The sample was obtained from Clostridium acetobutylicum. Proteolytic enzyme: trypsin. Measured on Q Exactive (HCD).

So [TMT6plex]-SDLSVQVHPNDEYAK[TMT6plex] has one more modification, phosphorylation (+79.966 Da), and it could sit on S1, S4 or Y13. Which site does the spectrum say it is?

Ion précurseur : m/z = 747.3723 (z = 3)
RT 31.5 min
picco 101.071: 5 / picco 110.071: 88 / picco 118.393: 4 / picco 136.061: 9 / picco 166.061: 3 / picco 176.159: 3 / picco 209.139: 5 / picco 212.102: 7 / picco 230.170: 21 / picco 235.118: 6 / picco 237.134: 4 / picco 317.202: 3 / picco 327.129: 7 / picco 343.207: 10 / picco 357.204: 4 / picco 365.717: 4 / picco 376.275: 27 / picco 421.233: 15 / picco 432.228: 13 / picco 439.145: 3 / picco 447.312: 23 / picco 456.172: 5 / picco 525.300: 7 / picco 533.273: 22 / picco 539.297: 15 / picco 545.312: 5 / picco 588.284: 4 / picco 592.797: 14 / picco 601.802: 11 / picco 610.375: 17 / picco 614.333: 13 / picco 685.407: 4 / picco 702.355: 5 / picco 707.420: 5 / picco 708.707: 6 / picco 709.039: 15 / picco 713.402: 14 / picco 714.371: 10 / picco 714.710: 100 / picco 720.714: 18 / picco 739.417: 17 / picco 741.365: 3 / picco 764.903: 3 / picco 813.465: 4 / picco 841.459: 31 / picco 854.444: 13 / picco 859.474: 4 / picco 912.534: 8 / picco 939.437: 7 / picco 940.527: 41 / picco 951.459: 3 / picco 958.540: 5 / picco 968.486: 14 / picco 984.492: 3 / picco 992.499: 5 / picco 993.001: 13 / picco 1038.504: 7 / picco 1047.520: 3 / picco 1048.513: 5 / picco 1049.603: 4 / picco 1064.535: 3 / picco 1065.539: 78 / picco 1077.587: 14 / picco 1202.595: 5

The site is S4: [TMT6plex]-SDLS[Phospho]VQVHPNDEYAK[TMT6plex]. It is S4, and not S1, that fits b1 at 317.202, b2 at 432.228 and b3 at 545.312. Judged by y7++ at 533.273, y3 at 610.375 and y7 at 1065.539, the fit is to S4 and not to Y13.

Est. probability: 99%
Peaks accounted for: immonium Q (101.071), immonium H (110.071), internal-VH-CO (209.139), internal-PN (212.102), intact tag (230.170), internal-HP (235.118), internal-VH (237.134), b1 (317.202), internal-PND (327.129), y1 (376.275), b2 (432.228), y2 (447.312), internal-PNDE (456.172), y7++ (533.273), b8-H3PO4++ (539.297), b3 (545.312), b8++ (588.284), y8-H2O++ (592.797), y8++ (601.802), y3 (610.375), b4-H3PO4 (614.333), b11-H3PO4++ (702.355), b5-H3PO4 (713.402), precursor-H3PO4+++ (714.710), y4 (739.417), precursor-H2O+++ (741.365), y11++ (764.903), b6-H3PO4 (841.459), y5 (854.444), b6 (939.437), b7-H3PO4 (940.527), y6-NH3 (951.459), y6 (968.486), b7 (1038.504), y7-H2O (1047.520), y7-NH3 (1048.513), y7 (1065.539), b8-H3PO4 (1077.587), y8 (1202.595)